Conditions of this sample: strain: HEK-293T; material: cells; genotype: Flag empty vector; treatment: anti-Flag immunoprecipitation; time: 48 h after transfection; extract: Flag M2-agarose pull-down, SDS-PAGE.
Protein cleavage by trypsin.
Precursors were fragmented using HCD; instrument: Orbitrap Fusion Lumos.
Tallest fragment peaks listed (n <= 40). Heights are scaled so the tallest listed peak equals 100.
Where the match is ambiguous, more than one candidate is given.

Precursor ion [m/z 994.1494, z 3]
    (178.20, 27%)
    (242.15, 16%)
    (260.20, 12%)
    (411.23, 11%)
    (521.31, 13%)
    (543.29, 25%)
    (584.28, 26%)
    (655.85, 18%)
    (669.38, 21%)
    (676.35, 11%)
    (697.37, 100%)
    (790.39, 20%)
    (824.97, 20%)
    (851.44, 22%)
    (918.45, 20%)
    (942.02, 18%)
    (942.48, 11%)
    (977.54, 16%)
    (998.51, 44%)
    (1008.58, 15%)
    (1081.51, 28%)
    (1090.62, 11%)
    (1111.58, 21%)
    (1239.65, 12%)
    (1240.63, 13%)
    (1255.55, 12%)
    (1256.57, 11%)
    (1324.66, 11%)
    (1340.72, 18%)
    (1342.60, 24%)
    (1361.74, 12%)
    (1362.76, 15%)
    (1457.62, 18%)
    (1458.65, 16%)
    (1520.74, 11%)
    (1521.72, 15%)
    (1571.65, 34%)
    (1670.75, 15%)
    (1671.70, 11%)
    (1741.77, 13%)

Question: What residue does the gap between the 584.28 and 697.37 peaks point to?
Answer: The spacing of 113.09 matches leucine or isoleucine (L/I), whose residue mass is 113.08.

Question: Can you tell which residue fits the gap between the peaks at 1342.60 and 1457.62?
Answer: Difference 115.02, in line with aspartate (D) (residue mass 115.03).

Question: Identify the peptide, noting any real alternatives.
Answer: HFADLLPGFLQAVNDSC(+71.04)YQNDDSVLK, 0.90

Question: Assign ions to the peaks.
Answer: 242.15 -> int LQ | 260.20 -> y2 | 543.29 -> int PGFLQ | 584.28 -> b5 | 655.85 -> b12^2 | 669.38 -> a6 | 676.35 -> y6 | 697.37 -> b6 | 790.39 -> y7 | 851.44 -> b8 | 918.45 -> y8 | 998.51 -> b9 | 1081.51 -> y9 | 1111.58 -> b10 | 1239.65 -> b11 | 1255.55 -> y10 | 1342.60 -> y11 | 1457.62 -> y12 | 1571.65 -> y13 | 1670.75 -> y14 | 1741.77 -> y15